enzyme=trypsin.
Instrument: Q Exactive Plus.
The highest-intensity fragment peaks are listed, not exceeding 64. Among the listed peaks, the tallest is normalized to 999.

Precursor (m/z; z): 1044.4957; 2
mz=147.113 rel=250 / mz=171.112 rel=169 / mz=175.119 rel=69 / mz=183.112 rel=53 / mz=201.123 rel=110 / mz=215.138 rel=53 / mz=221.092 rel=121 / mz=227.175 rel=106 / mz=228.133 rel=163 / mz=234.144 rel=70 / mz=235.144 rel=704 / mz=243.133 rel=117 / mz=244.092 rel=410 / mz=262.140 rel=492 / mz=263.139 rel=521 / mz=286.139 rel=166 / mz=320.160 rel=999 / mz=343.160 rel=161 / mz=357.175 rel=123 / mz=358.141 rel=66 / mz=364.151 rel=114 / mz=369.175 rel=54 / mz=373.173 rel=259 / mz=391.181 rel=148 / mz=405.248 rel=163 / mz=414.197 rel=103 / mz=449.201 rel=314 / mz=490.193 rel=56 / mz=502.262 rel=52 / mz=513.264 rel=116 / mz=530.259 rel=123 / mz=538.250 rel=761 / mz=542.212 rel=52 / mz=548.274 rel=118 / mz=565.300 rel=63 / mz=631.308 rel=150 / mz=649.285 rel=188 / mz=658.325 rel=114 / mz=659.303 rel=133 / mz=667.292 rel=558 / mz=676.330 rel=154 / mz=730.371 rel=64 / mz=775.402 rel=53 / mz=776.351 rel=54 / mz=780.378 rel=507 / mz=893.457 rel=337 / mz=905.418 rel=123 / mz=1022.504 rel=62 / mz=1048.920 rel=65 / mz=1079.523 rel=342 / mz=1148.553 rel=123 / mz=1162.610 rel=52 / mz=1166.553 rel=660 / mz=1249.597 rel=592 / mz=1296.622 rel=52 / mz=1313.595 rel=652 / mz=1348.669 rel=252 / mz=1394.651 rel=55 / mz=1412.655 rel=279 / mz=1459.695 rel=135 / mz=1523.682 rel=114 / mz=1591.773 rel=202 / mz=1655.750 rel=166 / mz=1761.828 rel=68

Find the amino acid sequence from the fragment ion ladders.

Neutral precursor mass: 2086.977 Da, from m/z 1044.4957 at charge 2+.

The y series goes from the C-terminus, and its starting value is water plus a proton (19.018):
y1 147.113: +128.095 = K
y2 262.140: +115.027 = D
y3 391.181: +129.041 = E
y4 538.250: +147.069 = F
y5 667.292: +129.042 = E
y6 780.378: +113.086 = L/I
y7 893.457: +113.079 = L/I
y8 1022.504: +129.047 = E
y9 1079.523: +57.019 = G
y10 1166.553: +87.030 = S
y11 1313.595: +147.042 = M(+15.99)
y12 1412.655: +99.060 = V
y14 1655.750: +243.095 = possibly D + Q, or E + N, or G + W (order not shown)
Remaining mass between the last y ion and MH+: 432.23 = a stretch that the mass alone does not identify

In the b series, reading runs from the N-terminus and begins at a proton (1.007):
b2 263.139: +262.132 = possibly V + Y (order not shown)
b3 320.160: +57.021 = G
b5 548.274: +228.114 = possibly D + L/I, or E + V (order not shown)
b6 676.330: +128.056 = Q
b7 775.402: +99.072 = V

The complement of y 1655.750 lies 113.08 from b 320.160: L/I
The complement of y 1655.750 lies 115.03 from b 548.274: D

The steps fix <gap 262.132>GLDQVM(+15.99)SGELLEFEDK, where a mass stands for residues that they leave open. Any L could be I.

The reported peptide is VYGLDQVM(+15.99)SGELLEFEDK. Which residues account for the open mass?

- VY: calculated 262.132, observed 262.132
Total: 2086.977 Da calculated, 2086.977 Da from the precursor.

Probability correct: 0.99
Ions assigned: y1 at 147.113, y2 at 262.140, y3 at 391.181, y4 at 538.250, y5 at 667.292, y6 at 780.378, y7 at 893.457, y8 at 1022.504, y9 at 1079.523, y10 at 1166.553, y11 at 1313.595, y12 at 1412.655, y14 at 1655.750, b2 at 263.139, b3 at 320.160, b5 at 548.274, b6 at 676.330, b7 at 775.402, y3-H2O at 373.173, y5-H2O at 649.285, y10-H2O at 1148.553, y11-CH4SO at 1249.597, y12-CH4SO at 1348.669, y12-H2O at 1394.651, y13-NH3 at 1523.682, b5-H2O at 530.259, b6-H2O at 658.325, b6-NH3 at 659.303, b8-NH3 at 905.418, a2 at 235.144, int. GL at 171.112, int. EL-CO at 215.138, int. YG at 221.092, int. LL at 227.175, int. QV at 228.133, int. EL at 243.133, int. DQ at 244.092, int. GLD at 286.139, int. DQV at 343.160, int. LDQ at 357.175, int. GLDQ at 414.197, int. YGLD at 449.201, int. DQVM(+15.99) at 490.193